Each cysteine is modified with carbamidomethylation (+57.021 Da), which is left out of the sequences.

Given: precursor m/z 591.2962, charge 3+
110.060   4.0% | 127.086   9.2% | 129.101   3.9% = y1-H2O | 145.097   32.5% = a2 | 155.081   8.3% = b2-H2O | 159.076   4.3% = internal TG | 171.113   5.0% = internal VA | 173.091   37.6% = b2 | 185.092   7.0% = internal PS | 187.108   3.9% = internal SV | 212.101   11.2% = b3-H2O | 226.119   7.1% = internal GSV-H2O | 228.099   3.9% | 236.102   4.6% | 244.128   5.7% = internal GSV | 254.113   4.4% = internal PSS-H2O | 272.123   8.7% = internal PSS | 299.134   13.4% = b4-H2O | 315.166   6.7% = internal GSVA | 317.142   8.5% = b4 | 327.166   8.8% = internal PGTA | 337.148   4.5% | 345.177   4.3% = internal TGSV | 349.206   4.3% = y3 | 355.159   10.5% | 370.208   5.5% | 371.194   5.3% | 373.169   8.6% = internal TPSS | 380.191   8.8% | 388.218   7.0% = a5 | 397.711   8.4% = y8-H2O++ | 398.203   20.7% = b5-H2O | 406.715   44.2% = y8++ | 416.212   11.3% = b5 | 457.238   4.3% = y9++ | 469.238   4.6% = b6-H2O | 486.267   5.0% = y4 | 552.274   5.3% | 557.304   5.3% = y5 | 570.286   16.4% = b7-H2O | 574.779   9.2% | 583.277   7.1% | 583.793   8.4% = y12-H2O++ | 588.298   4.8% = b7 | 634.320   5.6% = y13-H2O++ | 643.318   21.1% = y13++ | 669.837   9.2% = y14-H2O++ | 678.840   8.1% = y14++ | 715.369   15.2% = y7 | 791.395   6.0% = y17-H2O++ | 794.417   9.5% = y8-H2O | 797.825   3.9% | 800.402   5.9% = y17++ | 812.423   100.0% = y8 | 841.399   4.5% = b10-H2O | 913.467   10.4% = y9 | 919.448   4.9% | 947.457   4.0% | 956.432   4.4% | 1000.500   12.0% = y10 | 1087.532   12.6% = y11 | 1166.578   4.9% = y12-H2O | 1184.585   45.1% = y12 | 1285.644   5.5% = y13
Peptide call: ATGSVATPSSTPGTAHTTK
Estimated probability: 0.99
Other candidates: none in contention
Modified residues: none; Molecular formula: C73H122N22O29; Theoretical neutral mass: 1770.8748 Da; Matched intensity: 87%; Bond coverage: 13 of 18; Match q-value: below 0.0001; Taxon: Homo sapiens; Order not fixed by the main ion series: A1-T2, G3-S4, G13-T14, T17-K19

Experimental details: The sample originates from Homo sapiens. Experimental condition: material: colon biopsy tissue; clinical group: severe ulcerative colitis; treatment: none (no infliximab history). Enzymatic digestion was performed using trypsin. Mass spectrometer: Orbitrap Exploris 480. Fragmentation method: HCD.